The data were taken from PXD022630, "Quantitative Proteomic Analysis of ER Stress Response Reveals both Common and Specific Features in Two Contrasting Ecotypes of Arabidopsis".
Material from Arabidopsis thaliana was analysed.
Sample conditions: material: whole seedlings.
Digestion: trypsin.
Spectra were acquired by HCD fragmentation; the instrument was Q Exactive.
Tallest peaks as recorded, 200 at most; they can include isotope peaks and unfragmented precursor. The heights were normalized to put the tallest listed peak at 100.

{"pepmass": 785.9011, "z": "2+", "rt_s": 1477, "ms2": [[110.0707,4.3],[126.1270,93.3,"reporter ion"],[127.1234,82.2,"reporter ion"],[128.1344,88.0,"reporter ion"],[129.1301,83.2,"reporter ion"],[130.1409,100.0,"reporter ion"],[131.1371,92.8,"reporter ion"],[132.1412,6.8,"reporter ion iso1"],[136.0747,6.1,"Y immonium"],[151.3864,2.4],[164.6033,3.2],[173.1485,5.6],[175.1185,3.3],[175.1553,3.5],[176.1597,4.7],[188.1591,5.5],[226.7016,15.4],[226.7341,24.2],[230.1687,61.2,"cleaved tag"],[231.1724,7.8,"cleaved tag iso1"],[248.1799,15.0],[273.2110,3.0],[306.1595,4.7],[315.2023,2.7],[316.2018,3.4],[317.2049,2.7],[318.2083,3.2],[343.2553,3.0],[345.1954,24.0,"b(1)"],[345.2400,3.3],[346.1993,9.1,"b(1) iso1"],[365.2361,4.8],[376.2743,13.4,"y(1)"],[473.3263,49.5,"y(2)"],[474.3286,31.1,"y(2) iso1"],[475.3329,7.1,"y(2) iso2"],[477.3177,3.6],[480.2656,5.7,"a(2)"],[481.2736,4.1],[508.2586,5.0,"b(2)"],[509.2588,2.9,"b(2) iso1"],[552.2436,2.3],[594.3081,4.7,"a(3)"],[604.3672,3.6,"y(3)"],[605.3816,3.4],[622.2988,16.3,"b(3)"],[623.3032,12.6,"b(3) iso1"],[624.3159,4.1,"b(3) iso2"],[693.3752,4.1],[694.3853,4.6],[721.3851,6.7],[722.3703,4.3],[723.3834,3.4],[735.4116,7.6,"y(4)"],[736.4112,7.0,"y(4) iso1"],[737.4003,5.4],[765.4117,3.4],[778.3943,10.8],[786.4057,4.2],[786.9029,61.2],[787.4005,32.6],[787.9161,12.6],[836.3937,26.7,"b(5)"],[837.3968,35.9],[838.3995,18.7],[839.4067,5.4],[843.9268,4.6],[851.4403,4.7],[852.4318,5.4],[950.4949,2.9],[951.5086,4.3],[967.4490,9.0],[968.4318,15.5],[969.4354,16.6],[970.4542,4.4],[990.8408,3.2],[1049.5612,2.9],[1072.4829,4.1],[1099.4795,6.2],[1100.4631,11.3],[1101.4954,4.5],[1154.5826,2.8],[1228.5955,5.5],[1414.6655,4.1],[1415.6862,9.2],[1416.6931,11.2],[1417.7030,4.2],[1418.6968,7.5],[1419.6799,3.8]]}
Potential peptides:
1. [TMT6plex]-DYNVDMMPK[TMT6plex] | almost certain, 99%
PTMs: a TMT 6/10/11-plex tag on the N-terminus and a TMT 6/10/11-plex tag on K9; Molecular formula: C63[13C]8H113N13[15N]2O20S2; Bonds covered: 7 of 8; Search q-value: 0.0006